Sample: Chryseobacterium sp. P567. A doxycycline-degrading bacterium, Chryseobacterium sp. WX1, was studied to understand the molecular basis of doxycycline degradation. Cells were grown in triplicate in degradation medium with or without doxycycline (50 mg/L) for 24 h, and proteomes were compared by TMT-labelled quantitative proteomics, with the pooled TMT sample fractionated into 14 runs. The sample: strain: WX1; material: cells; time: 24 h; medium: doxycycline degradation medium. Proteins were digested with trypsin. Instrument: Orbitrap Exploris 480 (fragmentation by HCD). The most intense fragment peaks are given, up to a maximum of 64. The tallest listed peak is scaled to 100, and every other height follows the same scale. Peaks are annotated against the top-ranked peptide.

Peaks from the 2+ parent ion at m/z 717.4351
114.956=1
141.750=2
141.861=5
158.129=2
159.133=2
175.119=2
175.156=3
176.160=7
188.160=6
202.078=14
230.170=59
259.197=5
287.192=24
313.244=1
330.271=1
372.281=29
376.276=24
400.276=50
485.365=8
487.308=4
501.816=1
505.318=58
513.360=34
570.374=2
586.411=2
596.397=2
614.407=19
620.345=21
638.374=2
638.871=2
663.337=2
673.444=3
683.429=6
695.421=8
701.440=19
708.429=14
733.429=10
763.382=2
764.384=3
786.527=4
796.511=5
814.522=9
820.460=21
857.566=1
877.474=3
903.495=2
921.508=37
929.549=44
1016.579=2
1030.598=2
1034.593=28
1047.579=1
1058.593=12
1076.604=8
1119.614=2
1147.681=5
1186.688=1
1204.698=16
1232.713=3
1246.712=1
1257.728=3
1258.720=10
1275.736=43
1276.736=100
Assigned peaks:
376.276,y1 +K[TMT6plex]
505.318,y2 +E
620.345,y3 +D
733.429,y4 +I
820.460,y5 +S
921.508,y6 +T
1034.593,y7 +I
1147.681,y8 +I
287.192,b1 +[TMT6plex]-G
400.276,b2 +I
513.360,b3 +I
614.407,b4 +T
701.440,b5 +S
814.522,b6 +I
929.549,b7 +D
1058.593,b8 +E
487.308,y2-H2O
903.495,y6-H2O
1016.579,y7-H2O
596.397,b4-H2O
683.429,b5-H2O
796.511,b6-H2O
259.197,a1
372.281,a2
485.365,a3
586.411,a4
673.444,a5
786.527,a6
1030.598,a8
708.429,parent-H2O^2
230.170,intact tag
Potential peptides:
1) [TMT6plex]-GIITSIDEK[TMT6plex] - 99%
Calculated monoisotopic mass: 1432.8543 Da; Precursor mass error: +0.9 ppm; Share of listed intensity explained: 68%; Neutral mass: 1432.856 Da; Order taken from the database: none